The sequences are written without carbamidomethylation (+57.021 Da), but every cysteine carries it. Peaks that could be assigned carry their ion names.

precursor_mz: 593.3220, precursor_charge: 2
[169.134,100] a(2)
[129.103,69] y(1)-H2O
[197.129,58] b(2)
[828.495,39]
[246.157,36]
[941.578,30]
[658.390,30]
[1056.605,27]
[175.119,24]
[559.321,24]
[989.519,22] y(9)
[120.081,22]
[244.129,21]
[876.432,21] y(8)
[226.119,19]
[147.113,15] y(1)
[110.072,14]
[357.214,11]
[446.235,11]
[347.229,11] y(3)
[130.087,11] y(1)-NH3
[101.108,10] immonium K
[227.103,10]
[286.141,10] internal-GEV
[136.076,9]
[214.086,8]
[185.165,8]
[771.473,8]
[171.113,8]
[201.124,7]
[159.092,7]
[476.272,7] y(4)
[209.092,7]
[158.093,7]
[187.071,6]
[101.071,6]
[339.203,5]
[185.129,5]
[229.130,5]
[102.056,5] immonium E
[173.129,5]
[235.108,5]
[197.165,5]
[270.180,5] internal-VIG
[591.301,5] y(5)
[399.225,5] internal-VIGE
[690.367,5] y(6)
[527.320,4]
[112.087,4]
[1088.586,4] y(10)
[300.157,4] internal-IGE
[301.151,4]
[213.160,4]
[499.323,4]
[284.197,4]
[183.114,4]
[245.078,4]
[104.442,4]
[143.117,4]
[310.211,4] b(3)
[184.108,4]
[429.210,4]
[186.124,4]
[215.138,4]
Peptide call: PVIGEVDESIK
Certainty: 0.99
Mass error: +0.5 ppm | From protein: oxoglutarate dehydrogenase (succinyl-transferring) (sucA, A0ABR4RIU2) | Location: 815-825

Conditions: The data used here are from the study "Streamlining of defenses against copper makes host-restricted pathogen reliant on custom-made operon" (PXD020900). In terms of species, the sample is from Bordetella bronchiseptica. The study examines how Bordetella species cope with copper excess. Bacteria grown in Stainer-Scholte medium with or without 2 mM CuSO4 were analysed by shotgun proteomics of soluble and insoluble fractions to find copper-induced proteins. Conditions of this sample: material: cells; medium: Stainer-Scholte medium. Digest: trypsin. The instrument was Q Exactive.